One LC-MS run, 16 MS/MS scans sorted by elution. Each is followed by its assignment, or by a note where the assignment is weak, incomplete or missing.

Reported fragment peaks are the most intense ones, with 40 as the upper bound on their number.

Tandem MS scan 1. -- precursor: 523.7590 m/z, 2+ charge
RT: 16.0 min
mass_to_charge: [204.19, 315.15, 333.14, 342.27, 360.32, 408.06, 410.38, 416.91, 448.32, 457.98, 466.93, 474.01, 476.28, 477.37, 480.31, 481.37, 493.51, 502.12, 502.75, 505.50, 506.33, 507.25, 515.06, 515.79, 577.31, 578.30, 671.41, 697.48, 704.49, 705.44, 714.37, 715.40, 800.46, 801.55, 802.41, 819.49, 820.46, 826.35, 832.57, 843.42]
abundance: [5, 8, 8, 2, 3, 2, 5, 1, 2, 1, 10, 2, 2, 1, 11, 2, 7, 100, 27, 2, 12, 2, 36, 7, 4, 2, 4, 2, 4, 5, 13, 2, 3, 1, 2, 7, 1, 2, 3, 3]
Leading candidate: [+43.0058]-ALNKEDEGK
Confidence: 85%
PTMs: carbamylation on the N-terminus
Calculated mass: 1045.5040 Da
Precursor error: -0.5 ppm
Share of listed intensity explained: 36%
Bond coverage: 7 of 8
From protein: Fe(3+)-citrate-binding protein YfmC (yfmC, O34348)
Ion assignments: y2 204.19, y3-18 315.15, y3 333.14, b3 342.27, y7^2 410.38, y4 448.32, y8^2 466.93, precursor-18^2 515.06, y5 577.31, y5 13C 578.30, y6 705.44, b6 714.37, b6 13C 715.40, y7-17 802.41, y7 819.49, y7 13C 820.46, b7 843.42

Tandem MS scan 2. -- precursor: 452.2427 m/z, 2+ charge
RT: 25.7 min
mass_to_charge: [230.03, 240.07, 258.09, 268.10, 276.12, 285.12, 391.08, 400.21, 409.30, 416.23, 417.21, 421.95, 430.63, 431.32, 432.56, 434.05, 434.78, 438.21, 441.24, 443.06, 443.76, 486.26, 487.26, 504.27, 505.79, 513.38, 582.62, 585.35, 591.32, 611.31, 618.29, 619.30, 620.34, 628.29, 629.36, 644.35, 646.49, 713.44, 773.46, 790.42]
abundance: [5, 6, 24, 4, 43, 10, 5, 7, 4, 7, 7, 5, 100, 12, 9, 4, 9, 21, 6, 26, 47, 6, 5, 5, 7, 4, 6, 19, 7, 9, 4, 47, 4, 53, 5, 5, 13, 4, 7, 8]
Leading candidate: [+43.0058]-IKDIDEK
Confidence: 60%
Also possible: IK[+43.0058]DIDEK (30%)
From protein: 2,3,4,5-tetrahydropyridine-2,6-dicarboxylate N-acetyltransferase (dapH, O34981)
Ion assignments (first sequence): y2-18 258.09, b2-17 268.10, y2 276.12, b2 285.12, y3 391.08, b3 400.21, precursor-18^2 443.06, y4-18 486.26, y4 504.27, b4 513.38, b5-17 611.31, y5 619.30, y5 13C 620.34, b5 628.29, b5 13C 629.36

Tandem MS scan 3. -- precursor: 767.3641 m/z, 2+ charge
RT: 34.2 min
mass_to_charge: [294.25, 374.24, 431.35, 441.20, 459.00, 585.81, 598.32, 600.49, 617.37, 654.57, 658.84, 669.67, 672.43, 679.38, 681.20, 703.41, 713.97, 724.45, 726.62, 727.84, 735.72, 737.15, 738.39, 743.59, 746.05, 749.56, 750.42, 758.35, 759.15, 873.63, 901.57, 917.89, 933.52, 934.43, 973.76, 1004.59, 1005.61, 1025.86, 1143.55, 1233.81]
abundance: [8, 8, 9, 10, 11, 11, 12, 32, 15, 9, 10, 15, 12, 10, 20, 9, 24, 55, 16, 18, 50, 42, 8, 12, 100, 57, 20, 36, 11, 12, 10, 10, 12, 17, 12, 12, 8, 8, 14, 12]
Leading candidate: [+43.0058]-EQTGAM[+15.9949]KEPEQVK
Confidence: 85%
PTMs: carbamylation on the N-terminus and oxidation on M6
Calculated mass: 1532.7141 Da
Precursor error: -0.3 ppm
Share of listed intensity explained: 21%
Bond coverage: 3 of 12
From protein: Cell wall-associated protease (wprA, P54423)
Ion assignments: a4 431.35, b4-18 441.20, y5 600.49, y11^2 617.37, precursor-18^2 758.35, b8 934.43, y8 1004.59, y8 13C 1005.61, b10-17 1143.55, y11 1233.81

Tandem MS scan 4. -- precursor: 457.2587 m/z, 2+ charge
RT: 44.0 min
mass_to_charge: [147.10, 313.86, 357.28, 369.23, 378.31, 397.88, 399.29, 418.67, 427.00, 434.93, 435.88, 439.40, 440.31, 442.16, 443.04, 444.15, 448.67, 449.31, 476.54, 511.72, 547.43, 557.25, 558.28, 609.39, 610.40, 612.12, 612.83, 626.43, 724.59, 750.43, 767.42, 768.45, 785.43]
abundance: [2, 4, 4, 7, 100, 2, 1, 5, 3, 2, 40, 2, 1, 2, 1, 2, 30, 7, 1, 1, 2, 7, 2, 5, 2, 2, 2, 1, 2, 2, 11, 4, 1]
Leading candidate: [+43.0058]-DERIPLK
Confidence: 85%
PTMs: carbamylation on the N-terminus
Calculated mass: 912.5029 Da
Precursor error: -0.0 ppm
Share of listed intensity explained: 58%
Bond coverage: 4 of 6
From protein: Probable 6-phospho-beta-glucosidase (licH, P46320)
Ion assignments: y1 147.10, y5^2 313.86, y3 357.28, y6-18^2 369.23, y6^2 378.31, b3-17 427.00, b4 557.25, b4 13C 558.28, y5-17 609.39, y5-17 13C 610.40, b6 767.42, b6 13C 768.45

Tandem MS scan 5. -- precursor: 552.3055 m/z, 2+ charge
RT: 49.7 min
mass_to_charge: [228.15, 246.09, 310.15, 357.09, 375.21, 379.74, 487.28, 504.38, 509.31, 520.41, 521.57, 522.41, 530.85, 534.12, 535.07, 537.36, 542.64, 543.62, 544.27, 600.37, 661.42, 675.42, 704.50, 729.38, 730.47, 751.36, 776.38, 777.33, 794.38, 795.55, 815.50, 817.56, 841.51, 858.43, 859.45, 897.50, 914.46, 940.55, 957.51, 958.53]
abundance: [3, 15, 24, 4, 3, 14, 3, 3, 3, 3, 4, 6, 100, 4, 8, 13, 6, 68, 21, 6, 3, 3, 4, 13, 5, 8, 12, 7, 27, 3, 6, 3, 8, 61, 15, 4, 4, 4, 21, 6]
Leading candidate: [+43.0058]-SRISIEEVK
Confidence: 85%
PTMs: carbamylation on the N-terminus
Calculated mass: 1102.5982 Da
Precursor error: -1.6 ppm
Share of listed intensity explained: 49%
Bond coverage: 6 of 8
From protein: Glutamyl-tRNA(Gln) amidotransferase subunit C (gatC, O06492)
Ion assignments: y2-18 228.15, y2 246.09, y3 375.21, y4 504.38, precursor-18^2 543.62, precursor-17^2 544.27, b5 600.37, y6 704.50, b6 729.38, b6 13C 730.47, y7 817.56, b7-17 841.51, b7 858.43, b7 13C 859.45, b8-17 940.55, b8 957.51, b8 13C 958.53

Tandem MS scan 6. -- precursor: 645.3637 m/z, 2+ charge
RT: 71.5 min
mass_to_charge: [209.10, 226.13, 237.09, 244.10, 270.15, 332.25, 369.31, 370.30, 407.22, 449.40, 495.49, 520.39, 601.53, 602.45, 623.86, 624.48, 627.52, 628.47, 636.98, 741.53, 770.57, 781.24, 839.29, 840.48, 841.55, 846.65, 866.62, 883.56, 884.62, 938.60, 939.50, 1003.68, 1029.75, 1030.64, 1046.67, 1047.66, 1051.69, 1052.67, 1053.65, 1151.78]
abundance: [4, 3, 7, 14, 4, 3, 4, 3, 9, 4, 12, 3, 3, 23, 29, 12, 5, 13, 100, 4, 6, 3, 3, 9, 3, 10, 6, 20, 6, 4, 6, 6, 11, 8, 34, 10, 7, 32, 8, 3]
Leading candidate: [+43.0058]-GAETRLVIYPK
Confidence: 35%
Ion assignments: y2-18 226.13, y2 244.10, y3 407.22, y8^2 495.49, y4 520.39, y5-17 602.45, b7 770.57, b8-17 866.62, b8 883.56, b8 13C 884.62, b9-17 1029.75, b9-17 13C 1030.64, b9 1046.67, b9 13C 1047.66

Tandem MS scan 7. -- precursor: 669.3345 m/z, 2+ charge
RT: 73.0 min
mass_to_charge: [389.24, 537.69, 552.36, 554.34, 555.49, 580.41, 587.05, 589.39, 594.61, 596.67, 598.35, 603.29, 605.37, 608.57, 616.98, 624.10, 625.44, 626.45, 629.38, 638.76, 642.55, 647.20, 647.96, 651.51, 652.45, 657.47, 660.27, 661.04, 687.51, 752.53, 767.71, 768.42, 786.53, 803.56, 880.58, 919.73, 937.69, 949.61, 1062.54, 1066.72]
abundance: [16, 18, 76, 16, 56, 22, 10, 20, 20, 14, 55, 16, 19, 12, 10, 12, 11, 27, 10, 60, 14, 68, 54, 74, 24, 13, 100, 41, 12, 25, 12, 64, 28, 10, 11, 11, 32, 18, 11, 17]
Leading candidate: [+43.0058]-VEEGQTVYIEK
Confidence: 85%
PTMs: carbamylation on the N-terminus
Calculated mass: 1336.6511 Da
Precursor error: +2.5 ppm
Share of listed intensity explained: 44%
Bond coverage: 9 of 10
From protein: Large ribosomal subunit protein bL21 (rplU, P26908)
Ion assignments: y3 389.24, y4 552.36, y10^2 598.35, y5 651.51, y5 13C 652.45, precursor-18^2 660.27, b6 687.51, y6 752.53, b7 786.53, y7 880.58, y8 937.69, b8 949.61, b9 1062.54, y9 1066.72

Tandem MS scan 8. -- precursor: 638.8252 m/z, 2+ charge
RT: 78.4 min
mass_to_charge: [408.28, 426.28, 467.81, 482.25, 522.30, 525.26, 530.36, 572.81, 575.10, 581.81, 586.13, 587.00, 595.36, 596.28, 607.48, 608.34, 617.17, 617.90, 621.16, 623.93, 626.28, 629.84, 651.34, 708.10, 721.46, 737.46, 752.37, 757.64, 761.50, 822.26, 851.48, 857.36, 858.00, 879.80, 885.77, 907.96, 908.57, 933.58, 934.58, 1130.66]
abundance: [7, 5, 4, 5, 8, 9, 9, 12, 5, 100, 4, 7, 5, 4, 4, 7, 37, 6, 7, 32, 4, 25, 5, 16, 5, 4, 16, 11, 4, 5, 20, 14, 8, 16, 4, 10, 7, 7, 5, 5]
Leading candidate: [+43.0058]-APTLVTEEM[+15.9949]VK
Confidence: 90%
PTMs: carbamylation on the N-terminus and oxidation on M9
Calculated mass: 1275.6381 Da
Precursor error: -1.7 ppm
Share of listed intensity explained: 48%
Bond coverage: 6 of 10
From protein: Alanine dehydrogenase (ald, Q08352)
Ion assignments: b4-18 408.28, b4 426.28, y4 522.30, b5 525.26, y10-18^2 572.81, y10^2 581.81, b6-18 608.34, b6 626.28, precursor-18^2 629.84, y5 651.34, b7-18 737.46, y6 752.37, y7 851.48, b10 1130.66

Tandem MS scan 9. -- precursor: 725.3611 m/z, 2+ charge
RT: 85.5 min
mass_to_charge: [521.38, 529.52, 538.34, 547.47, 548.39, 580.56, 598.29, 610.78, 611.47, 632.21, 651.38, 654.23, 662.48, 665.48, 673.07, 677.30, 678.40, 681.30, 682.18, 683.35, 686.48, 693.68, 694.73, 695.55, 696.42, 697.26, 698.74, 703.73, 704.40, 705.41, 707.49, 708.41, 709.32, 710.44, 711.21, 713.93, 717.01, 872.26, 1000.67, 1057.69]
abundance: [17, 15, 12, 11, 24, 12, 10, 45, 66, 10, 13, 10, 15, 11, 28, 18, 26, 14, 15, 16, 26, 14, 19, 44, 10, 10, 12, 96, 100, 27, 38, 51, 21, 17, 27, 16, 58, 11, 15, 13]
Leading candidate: [+43.0058]-ADYGPLIERMNK
Confidence: 70%
Ion assignments: b5 547.47, y4 548.39, y10^2 610.78, y5 677.30, y8 1000.67, y9 1057.69

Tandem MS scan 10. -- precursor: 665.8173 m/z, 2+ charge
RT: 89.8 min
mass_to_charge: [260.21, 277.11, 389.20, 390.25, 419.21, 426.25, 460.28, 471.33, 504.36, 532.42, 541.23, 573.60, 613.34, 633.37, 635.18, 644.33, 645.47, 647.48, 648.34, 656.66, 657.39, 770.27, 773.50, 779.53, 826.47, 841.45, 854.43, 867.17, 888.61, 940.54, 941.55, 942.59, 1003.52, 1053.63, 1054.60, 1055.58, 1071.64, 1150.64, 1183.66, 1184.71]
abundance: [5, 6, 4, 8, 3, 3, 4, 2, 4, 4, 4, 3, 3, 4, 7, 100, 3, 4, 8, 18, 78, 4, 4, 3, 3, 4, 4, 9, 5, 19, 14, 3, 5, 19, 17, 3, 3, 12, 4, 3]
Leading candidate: [+43.0058]-HFDDEALAELK
Confidence: 90%
PTMs: carbamylation on the N-terminus
Calculated mass: 1329.6201 Da
Precursor error: -0.0 ppm
Share of listed intensity explained: 40%
Bond coverage: 8 of 10
From protein: Stage 0 sporulation protein J (spo0J, P26497)
Ion assignments: y2 260.21, y3 389.20, y4 460.28, b4-17 541.23, y6 644.33, y6 13C 645.47, precursor-18^2 656.66, y7 773.50, y8 888.61, y9 1003.52, y10 1150.64

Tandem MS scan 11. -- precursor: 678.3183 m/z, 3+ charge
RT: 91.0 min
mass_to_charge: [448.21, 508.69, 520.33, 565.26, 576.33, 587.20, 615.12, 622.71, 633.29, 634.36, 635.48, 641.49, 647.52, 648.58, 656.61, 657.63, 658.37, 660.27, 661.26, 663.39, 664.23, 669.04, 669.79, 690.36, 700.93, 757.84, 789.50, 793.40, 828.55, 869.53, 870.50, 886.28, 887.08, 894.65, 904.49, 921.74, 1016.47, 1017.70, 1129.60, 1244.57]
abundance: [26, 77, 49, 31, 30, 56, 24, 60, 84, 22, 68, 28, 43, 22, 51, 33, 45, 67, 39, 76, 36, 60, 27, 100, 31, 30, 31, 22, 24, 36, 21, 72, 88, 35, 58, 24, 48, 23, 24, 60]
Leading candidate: [+43.0058]-HYGGEPANFLDVGGGATAEK
Confidence: 75%
Ion assignments: y4 448.21, b10^2 565.26, y6 576.33, b5 587.20, b11^2 622.71, y7 633.29, y7 13C 634.36, y8 690.36, b13^2 700.93, b15^2 757.84, y9 789.50, b16^2 793.40, b8 869.53, b8 13C 870.50, y10 904.49, b9 1016.47, b10 1129.60, b11 1244.57

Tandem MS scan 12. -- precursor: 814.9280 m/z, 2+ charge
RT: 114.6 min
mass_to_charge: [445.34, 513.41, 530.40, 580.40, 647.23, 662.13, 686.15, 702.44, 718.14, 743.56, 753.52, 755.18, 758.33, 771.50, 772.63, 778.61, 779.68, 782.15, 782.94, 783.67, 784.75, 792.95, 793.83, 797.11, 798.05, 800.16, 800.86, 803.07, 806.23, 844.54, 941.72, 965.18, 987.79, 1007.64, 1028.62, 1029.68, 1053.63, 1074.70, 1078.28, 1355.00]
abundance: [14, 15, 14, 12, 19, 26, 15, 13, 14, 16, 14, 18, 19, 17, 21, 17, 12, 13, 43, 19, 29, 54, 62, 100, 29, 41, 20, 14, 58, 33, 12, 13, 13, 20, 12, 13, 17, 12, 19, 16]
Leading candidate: [+43.0058]-DIQIEVADSGIGIQK
Confidence: 25%
Ion assignments: y4 445.34, b4 513.41, y7 702.44, precursor-18^2 806.23, y10 987.79, b10-18 1053.63

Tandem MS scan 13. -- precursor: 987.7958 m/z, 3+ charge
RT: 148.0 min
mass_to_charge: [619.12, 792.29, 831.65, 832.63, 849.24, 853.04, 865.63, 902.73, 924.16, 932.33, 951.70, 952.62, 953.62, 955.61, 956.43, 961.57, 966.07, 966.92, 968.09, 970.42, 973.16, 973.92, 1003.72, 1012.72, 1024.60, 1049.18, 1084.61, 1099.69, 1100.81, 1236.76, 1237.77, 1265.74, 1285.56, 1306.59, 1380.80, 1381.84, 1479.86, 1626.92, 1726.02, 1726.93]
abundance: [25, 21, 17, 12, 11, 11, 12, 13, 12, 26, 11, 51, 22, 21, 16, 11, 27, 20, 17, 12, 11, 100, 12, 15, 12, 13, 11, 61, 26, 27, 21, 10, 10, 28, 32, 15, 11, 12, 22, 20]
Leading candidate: unassigned

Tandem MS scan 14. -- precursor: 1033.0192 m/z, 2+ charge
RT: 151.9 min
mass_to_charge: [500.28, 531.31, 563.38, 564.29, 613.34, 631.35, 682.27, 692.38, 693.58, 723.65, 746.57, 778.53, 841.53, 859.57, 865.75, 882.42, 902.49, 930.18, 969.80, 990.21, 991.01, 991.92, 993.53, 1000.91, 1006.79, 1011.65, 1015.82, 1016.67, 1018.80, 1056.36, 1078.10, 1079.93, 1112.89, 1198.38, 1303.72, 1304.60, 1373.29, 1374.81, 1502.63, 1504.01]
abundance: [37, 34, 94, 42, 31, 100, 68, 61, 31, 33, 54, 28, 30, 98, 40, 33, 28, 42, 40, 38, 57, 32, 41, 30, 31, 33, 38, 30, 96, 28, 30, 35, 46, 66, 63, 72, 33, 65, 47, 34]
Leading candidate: [+43.0058]-SSVDVLTELSDIAEPYGVK
Confidence: 35%
Ion assignments: b5 531.31, y5 563.38, y5 13C 564.29, y6 692.38, y6 13C 693.58, b10-18 1056.36, b14 1502.63

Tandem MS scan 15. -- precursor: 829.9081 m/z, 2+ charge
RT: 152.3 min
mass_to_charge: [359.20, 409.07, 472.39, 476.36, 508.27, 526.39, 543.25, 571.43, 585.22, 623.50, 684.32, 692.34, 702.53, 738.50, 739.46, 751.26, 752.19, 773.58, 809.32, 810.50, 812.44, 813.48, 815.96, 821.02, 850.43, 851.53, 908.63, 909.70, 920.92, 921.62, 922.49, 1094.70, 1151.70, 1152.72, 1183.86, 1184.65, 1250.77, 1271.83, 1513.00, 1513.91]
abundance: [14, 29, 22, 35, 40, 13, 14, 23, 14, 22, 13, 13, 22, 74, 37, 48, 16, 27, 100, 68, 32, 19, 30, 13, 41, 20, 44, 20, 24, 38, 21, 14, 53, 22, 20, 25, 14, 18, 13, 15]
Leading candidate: [+43.0058]-AFFVGDAVADFSLEK
Confidence: 90%
PTMs: carbamylation on the N-terminus
Calculated mass: 1657.7988 Da
Precursor error: +1.7 ppm
Share of listed intensity explained: 64%
Bond coverage: 9 of 14
From protein: Isochorismatase (dhbB, P45743)
Ion assignments: b3 409.07, y4 476.36, b4 508.27, y5 623.50, y6 738.50, y6 13C 739.46, b7 751.26, b7 13C 752.19, y7 809.32, precursor-18^2 821.02, b8 850.43, b8 13C 851.53, y8 908.63, y8 13C 909.70, b9 921.62, b9 13C 922.49, y10 1094.70, y11 1151.70, y11 13C 1152.72, b11 1183.86, y12 1250.77, b14 1513.00

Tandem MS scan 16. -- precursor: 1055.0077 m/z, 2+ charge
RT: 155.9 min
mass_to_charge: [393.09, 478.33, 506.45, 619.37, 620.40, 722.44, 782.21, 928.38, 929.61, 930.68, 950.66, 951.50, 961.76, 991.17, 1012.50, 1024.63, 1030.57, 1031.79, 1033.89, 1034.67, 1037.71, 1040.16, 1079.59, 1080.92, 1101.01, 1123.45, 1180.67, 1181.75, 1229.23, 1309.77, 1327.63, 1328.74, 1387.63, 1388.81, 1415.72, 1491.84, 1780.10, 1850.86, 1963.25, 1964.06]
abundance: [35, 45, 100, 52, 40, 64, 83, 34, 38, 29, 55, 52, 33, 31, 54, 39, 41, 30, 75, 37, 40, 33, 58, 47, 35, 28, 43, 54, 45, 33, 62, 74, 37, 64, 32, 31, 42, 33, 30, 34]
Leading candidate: [+43.0058]-GYEILYFTEDIDEFAIK
Confidence: 90%
PTMs: carbamylation on the N-terminus
Calculated mass: 2107.9990 Da
Precursor error: +0.9 ppm
Share of listed intensity explained: 42%
Bond coverage: 9 of 16
From protein: Chaperone protein HtpG (htpG, P46208)
Ion assignments: b3 393.09, y4 478.33, b4 506.45, b5 619.37, y6 722.44, b6 782.21, b7 929.61, y8 950.66, b8-18 1012.50, b8 1030.57, y9 1079.59, y10 1180.67, y11 1327.63, b11 1387.63

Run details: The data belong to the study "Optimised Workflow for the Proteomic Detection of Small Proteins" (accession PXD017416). Material from Bacillus subtilis subsp. subtilis str. 168 was analysed. The enzyme used for digestion was trypsin. Precursor fragmentation: CID. Fragment tolerance: 0.5 m/z.